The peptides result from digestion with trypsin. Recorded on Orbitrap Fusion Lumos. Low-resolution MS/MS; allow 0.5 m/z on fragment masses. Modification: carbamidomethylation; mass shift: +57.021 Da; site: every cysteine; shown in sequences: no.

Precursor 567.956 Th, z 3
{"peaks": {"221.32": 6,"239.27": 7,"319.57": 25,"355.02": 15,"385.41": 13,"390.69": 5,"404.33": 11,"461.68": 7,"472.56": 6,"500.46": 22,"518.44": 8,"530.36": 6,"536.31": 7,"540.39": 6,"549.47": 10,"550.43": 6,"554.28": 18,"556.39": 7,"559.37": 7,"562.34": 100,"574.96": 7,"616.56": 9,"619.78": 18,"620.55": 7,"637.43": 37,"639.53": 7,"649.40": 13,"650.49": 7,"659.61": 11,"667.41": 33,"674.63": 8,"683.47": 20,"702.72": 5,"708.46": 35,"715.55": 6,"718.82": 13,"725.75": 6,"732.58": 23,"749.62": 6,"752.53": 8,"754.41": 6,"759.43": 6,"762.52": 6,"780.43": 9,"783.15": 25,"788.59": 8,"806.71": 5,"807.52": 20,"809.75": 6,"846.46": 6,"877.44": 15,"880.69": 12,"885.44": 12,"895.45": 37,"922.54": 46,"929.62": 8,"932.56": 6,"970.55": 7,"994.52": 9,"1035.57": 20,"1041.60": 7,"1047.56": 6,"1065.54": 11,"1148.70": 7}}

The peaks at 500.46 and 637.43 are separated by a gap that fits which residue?
A difference of 136.97 is observed; it matches histidine (H), residue mass 137.06.

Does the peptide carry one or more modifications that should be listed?
Nope.

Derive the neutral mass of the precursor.
1700.846 Da, from (m/z − 1.00728) × 3.

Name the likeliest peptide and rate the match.
HTDAELIDVAHDLPR (near certain)

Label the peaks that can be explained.
b2: 239.27
y6²⁺: 355.02
y3: 385.41
b7²⁺: 390.69
y7²⁺: 404.33
y4: 500.46
y9²⁺: 518.44
b5-H2O: 536.31
b5: 554.28
precursor-H2O³⁺: 562.34
y10²⁺: 574.96
y5: 637.43
y11²⁺: 639.53
b6-H2O: 649.40
b6-H2O 13C: 650.49
b12²⁺: 659.61
b6: 667.41
y6: 708.46
y13²⁺: 732.58
b7-H2O: 762.52
b7: 780.43
y14²⁺: 783.15
y7: 807.52
b8-H2O: 877.44
b8: 895.45
y8: 922.54
b9: 994.52
y9: 1035.57
b10-H2O: 1047.56
b10: 1065.54
y10: 1148.70